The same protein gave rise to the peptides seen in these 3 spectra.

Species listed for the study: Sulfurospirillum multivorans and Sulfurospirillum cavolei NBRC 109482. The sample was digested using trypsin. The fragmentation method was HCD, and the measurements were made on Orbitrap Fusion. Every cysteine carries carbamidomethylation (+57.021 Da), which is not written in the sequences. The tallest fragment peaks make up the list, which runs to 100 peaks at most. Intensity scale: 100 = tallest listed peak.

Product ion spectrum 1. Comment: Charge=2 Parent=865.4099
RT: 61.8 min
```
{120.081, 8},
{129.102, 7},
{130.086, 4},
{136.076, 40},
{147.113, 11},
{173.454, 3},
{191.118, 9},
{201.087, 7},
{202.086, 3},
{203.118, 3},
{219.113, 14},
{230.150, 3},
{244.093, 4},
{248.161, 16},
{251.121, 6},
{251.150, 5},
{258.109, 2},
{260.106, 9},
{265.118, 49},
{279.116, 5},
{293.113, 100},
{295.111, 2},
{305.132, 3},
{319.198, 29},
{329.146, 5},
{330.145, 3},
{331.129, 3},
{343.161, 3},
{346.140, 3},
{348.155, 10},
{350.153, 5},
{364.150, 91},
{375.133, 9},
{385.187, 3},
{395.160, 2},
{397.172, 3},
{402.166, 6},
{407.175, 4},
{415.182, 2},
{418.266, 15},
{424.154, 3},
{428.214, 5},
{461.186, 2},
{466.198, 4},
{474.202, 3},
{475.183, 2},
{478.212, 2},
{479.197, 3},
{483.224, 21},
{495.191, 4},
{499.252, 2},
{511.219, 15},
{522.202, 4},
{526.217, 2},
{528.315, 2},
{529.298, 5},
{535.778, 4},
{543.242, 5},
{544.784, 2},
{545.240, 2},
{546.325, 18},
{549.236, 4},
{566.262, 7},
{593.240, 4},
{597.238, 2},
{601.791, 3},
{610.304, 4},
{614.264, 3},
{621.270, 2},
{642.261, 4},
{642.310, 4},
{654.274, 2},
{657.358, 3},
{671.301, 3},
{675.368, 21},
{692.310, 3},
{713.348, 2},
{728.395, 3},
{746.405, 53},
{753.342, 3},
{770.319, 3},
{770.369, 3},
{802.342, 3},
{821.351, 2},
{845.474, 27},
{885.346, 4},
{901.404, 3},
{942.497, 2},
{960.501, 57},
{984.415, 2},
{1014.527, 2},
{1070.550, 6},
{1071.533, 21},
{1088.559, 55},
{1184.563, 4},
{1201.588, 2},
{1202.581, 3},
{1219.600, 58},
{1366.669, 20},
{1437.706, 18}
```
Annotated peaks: 120.08: imm(F) | 129.10: y1-H2O | 130.09: y1-NH3 | 136.08: imm(Y) | 147.11: y1 | 191.12: int(AF-CO) | 201.09: int(EA) | 219.11: int(AF) | 230.15: y2-H2O | 244.09: int(QD) | 248.16: y2 | 251.12: int(FM-CO) | 258.11: int(EQ) | 260.11: int(MQ) | 265.12: a2 | 279.12: int(FM) | 293.11: b2 | 319.20: y3 | 329.15: int(AEQ) | 330.15: int(EAF-H2O) | 343.16: int(QDV) | 346.14: b3-H2O | 348.16: int(EAF) | 350.15: int(AFM) | 364.15: b3 | 375.13: int(MQD) | 407.18: int(FMQ) | 415.18: int(DVAE) | 418.27: y4 | 428.21: int(VAEQ) | 474.20: int(MQDV) | 478.21: int(AFMQ) | 479.20: int(EAFM) | 483.22: a4 | 511.22: b4 | 522.20: int(FMQD) | 528.32: y5-H2O | 529.30: y5-NH3 | 535.78: y10-H2O++ | 544.78: y10++ | 546.33: y5 | 601.79: y11-NH3++ | 610.30: y11++ | 614.26: a5 | 642.26: b5 | 657.36: y6-H2O | 675.37: y6 | 728.40: y7-H2O | 746.41: y7 | 770.32: b6 | 845.47: y8 | 885.35: b7 | 942.50: y9-H2O | 960.50: y9 | 984.42: b8 | 1070.55: y10-H2O | 1071.53: y10-NH3 | 1088.56: y10 | 1201.59: y11-H2O | 1202.58: y11-NH3 | 1219.60: y11 | 1366.67: y12 | 1437.71: y13
First choice: YEAFMQDVAEQVATK
Probability correct: 0.99
Next best: n/a

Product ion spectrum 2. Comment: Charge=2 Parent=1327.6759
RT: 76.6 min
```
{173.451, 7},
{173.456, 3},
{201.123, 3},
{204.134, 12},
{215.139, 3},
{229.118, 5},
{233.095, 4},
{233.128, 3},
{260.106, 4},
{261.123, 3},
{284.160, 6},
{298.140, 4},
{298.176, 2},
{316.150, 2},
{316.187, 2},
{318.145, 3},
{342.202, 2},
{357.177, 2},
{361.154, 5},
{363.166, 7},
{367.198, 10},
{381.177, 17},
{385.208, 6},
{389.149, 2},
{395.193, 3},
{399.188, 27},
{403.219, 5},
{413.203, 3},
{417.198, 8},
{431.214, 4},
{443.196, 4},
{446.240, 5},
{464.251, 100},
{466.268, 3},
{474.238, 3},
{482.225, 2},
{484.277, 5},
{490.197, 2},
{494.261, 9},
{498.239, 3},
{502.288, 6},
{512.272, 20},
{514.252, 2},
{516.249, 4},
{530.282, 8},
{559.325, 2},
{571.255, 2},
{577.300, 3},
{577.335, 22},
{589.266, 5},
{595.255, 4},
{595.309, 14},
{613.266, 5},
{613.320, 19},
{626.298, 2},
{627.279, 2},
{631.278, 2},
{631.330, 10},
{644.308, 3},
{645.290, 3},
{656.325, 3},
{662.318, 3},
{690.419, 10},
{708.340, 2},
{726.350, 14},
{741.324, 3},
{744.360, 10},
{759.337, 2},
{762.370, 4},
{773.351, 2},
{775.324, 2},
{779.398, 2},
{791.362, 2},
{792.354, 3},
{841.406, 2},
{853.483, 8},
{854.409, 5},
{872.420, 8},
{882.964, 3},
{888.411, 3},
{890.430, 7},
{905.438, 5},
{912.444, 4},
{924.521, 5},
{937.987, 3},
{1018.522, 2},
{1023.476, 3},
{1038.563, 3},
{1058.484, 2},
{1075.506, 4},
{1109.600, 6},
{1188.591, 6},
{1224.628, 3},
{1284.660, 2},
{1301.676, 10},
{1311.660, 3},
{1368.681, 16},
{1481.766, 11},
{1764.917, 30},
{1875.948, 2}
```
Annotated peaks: 201.12: a2 | 204.13: y2 | 215.14: int(TI) | 229.12: b2 | 233.10: int(TM) | 233.13: int(PY-CO) | 260.11: int(MQ) | 261.12: int(PY) | 284.16: int(PSV) | 298.14: b3-H2O | 298.18: int(TIT-H2O) | 316.15: b3 | 316.19: int(TIT) | 318.15: int(PYG) | 361.15: int(TMQ) | 367.20: y3 | 399.19: b4-H2O | 403.22: int(STIT) | 417.20: b4 | 446.24: y4-H2O | 464.25: y4 | 474.24: int(ITMQ) | 502.29: a5 | 512.27: b5-H2O | 530.28: b5 | 577.34: y5 | 613.32: b6-H2O | 631.33: b6 | 690.42: y6 | 744.36: b7-H2O | 762.37: b7 | 853.48: y7 | 872.42: b8-H2O | 882.96: y17++ | 890.43: b8 | 924.52: y8 | 937.99: y18-H2O++ | 1038.56: y9 | 1109.60: y10 | 1224.63: y11 | 1311.66: y12 | 1368.68: y13 | 1481.77: y14 | 1764.92: y17 | 1875.95: y18-NH3
First choice: EVSTITMQPSVLGSDANAYLLPYGK
Probability correct: 0.99
Next best: n/a

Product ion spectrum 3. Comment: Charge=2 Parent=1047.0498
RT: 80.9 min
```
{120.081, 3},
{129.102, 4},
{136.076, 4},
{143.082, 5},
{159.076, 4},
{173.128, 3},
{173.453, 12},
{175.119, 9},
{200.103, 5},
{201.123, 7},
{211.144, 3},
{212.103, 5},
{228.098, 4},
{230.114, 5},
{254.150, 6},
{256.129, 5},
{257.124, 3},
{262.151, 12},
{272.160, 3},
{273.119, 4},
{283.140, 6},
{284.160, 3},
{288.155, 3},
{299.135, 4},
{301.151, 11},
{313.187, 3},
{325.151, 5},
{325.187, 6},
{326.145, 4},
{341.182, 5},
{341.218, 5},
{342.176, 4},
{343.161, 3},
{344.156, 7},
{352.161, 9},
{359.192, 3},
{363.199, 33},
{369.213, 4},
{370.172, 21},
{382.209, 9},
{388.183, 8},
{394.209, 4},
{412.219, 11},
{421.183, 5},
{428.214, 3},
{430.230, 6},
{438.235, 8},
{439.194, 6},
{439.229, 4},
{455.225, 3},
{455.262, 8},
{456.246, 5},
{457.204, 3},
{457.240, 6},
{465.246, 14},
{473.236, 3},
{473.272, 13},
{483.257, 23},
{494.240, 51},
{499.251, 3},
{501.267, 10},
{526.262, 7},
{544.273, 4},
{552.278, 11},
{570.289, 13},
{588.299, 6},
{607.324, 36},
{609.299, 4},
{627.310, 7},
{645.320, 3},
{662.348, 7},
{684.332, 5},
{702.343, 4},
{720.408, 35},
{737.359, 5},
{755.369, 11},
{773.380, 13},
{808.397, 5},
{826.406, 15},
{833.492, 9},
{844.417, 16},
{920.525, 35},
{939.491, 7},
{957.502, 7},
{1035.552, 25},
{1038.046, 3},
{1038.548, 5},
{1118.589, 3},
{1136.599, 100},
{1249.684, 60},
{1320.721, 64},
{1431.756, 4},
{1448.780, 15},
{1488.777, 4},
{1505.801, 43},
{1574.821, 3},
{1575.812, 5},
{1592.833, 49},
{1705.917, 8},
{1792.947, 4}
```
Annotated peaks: 143.08: b2 | 159.08: int(GT) | 173.13: int(SL-CO) | 175.12: y1 | 200.10: b3 | 201.12: int(SL) | 212.10: int(AGT-H2O) | 230.11: int(AGT) | 257.12: int(GQA) | 262.15: y2 | 273.12: int(SGQ) | 283.14: b4-H2O | 288.16: int(SLS) | 301.15: b4 | 313.19: int(QAI) | 344.16: int(SGQA) | 359.19: int(GTSL) | 363.20: y3 | 370.17: b5-H2O | 388.18: b5 | 473.27: a6 | 483.26: b6-H2O | 494.24: y4 | 501.27: b6 | 570.29: b7-H2O | 588.30: b7 | 607.32: y5 | 627.31: b8-H2O | 645.32: b8 | 720.41: y6 | 755.37: b9-H2O | 773.38: b9 | 826.41: b10-H2O | 833.49: y7 | 844.42: b10 | 920.53: y8 | 939.49: b11-H2O | 957.50: b11 | 1035.55: y9 | 1038.05: prec-H2O++ | 1038.55: prec-H2O++ M+1 | 1118.59: y10-H2O | 1136.60: y10 | 1249.68: y11 | 1320.72: y12 | 1431.76: y13-NH3 | 1448.78: y13 | 1488.78: y14-NH3 | 1505.80: y14 | 1574.82: y15-H2O | 1575.81: y15-NH3 | 1592.83: y15 | 1705.92: y16 | 1792.95: y17
First choice: AAGTSLSGQAITDSILLMTSR
Probability correct: 0.99
Next best: n/a

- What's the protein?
  D-lactate dehydrogenase (cytochrome) (SMUL_0787, A0AA86DYV9, Sulfurospirillum multivorans).

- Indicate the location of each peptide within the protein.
  AAGTSLSGQAITDSILLMTSR (74-94), EVSTITMQPSVLGSDANAYLLPYGK (104-128), YEAFMQDVAEQVATK (458-472).

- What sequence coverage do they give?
  61 of 941 residues (6%).